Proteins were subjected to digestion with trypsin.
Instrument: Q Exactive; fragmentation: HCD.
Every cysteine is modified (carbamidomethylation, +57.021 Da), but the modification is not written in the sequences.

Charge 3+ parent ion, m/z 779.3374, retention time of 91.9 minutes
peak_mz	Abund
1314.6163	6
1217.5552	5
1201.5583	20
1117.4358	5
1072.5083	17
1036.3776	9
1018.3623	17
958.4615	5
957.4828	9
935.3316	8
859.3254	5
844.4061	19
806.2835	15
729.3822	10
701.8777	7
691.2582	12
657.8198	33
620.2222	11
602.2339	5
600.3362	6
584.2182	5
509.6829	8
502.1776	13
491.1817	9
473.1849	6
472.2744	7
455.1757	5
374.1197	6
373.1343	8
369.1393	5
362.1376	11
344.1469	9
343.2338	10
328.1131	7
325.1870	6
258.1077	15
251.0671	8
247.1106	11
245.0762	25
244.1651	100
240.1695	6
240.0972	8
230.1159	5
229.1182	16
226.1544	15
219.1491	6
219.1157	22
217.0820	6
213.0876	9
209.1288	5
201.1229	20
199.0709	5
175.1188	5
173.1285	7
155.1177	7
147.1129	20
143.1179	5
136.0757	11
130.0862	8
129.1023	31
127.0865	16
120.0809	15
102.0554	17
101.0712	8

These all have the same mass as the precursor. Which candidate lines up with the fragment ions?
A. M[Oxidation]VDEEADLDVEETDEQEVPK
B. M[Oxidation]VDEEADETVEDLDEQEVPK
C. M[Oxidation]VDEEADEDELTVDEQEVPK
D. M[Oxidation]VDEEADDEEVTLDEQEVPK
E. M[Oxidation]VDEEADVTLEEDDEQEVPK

B (M[Oxidation]VDEEADETVEDLDEQEVPK). Count the b and y ions that match: 13 for A, 18 for B, 14 for C, 14 for D and 13 for E.

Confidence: firm
Ions assigned: 244.1651 y2, 129.1023 y1-H2O, 245.0762 int(DE), 219.1157 a2, 201.1229 int(TV), 147.1129 y1, 1201.5583 y10, 844.4061 y7, 1072.5083 y9, 1018.3623 b9-H2O, 102.0554 imm(E), 229.1182 int(VE), 226.1544 y2-H2O, 806.2835 b7, 258.1077 int(EQ), 502.1776 int(DEQE), 691.2582 b6, 620.2222 b5, 247.1106 b2, 362.1376 b3, 729.3822 y6, 343.2338 y3, 491.1817 b4, 957.4828 y8, 1036.3776 b9, 344.1469 int(VDE), 101.0712 imm(Q), 130.0862 y1-NH3, 373.1343 int(DEQ), 935.3316 b8, 240.0972 int(EQ-H2O), 173.1285 int(TV-CO), 472.2744 y4, 473.1849 int(VDEE), 374.1197 int(DEE), 600.3362 y5, 217.0820 int(DE-CO), 1117.4358 b10-H2O